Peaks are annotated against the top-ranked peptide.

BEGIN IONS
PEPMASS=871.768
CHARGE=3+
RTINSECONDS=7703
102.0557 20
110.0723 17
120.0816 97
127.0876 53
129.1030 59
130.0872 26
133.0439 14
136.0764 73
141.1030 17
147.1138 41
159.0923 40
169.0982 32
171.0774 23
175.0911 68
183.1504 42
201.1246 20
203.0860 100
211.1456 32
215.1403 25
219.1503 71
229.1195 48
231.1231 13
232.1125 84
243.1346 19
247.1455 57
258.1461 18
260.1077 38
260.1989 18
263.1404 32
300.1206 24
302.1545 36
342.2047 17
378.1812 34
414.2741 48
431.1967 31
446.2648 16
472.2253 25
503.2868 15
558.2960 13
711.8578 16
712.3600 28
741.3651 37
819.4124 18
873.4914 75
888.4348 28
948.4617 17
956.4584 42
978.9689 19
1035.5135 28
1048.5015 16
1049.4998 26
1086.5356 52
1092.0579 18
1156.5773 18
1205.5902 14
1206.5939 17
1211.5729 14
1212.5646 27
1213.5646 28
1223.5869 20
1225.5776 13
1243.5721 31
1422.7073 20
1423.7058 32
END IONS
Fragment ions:
y1 +K: 147.1138
y4 +NIE: 503.2868
y9: 1086.5356
y10 +H: 1223.5869
y16++: 978.9689
y17++ +L: 1035.5135
y18++ +I: 1092.0579
y19++ +E: 1156.5773
b2 +AM: 203.0860
b3 +V: 302.1545
b4 +E: 431.1967
y1-H2O: 129.1030
y1-NH3: 130.0872
y2-H2O: 258.1461
y10-H2O: 1205.5902
b21-NH3++: 1225.5776
a2: 175.0911
internal-VEI: 342.2047
immonium E: 102.0557
immonium H: 110.0723
immonium F: 120.0816
y10-H2O iso1: 1206.5939
Putative peptide: AMVEILDDFVEKHPEELDNIEK (90%)
Modified residues: none | Formula: C115H181N27O40S | Monoisotopic mass: 2612.2680 Da | Explained intensity: 35% | Bond coverage: 9 of 21 | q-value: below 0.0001 | Species: Candida albicans | Measured neutral mass: 2612.282 Da | Residues whose order the peaks leave open: A1-M2, D7-K12, P14-D18, N19-E21

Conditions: The sample was obtained from Candida albicans. Sample details: material: isolated mitochondria; extract: FASP trypsin digest. Protease for the digest: trypsin. Setup: LTQ Orbitrap Elite, HCD.